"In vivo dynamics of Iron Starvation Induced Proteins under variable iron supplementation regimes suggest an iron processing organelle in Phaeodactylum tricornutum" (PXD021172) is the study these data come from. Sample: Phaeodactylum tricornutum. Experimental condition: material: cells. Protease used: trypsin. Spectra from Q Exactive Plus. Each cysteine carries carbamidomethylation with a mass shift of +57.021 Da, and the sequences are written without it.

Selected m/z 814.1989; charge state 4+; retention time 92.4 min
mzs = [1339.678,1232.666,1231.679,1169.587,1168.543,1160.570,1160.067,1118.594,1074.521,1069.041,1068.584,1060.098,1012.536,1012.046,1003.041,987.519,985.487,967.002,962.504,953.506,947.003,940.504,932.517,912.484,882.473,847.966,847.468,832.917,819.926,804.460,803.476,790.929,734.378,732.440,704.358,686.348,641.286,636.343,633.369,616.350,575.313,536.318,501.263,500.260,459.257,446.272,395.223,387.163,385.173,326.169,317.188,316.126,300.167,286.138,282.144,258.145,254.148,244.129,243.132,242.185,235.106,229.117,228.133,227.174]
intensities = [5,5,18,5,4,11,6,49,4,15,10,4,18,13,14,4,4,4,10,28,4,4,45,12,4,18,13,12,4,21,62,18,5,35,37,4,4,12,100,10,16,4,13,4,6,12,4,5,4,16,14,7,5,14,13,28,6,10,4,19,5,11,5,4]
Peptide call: IKPSPETEAEKGTLVLETVLWEAVPTFLR
Chance of being right: 99%
Could also be: none in contention
Formula: C150H241N35O45; Explained intensity: 59%; Backbone bonds with an ion: 12 of 28; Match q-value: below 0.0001; From protein: phosphoenolpyruvate carboxylase (ptpepc2, F1SXA2); Protein positions: 300-328; Observed mass: 3252.766 Da; Order not fixed by the main ion series: I1-K2, P3-V15, E17-T18, F27-R29
Fragment ions: b2 at 242.19, internal LE at 243.13, internal EK at 258.15, internal PSP at 282.14, internal LW at 300.17, internal WE at 316.13, y5(2+) at 317.19, internal WEA at 387.16, internal PTFL at 459.26, y4 at 536.32, y10(2+) at 616.35, y5 at 633.37, y6 at 732.44, b15(2+) at 790.93, y7 at 803.48, b16(2+) at 847.47, b16(2+) M+1 at 847.97, y8 at 932.52, b26(3+) at 940.50, b18(2+) at 962.50, b19-H2O(2+) at 1003.04, b19(2+) at 1012.05, b20(2+) at 1068.58, y9 at 1118.59, y10 at 1231.68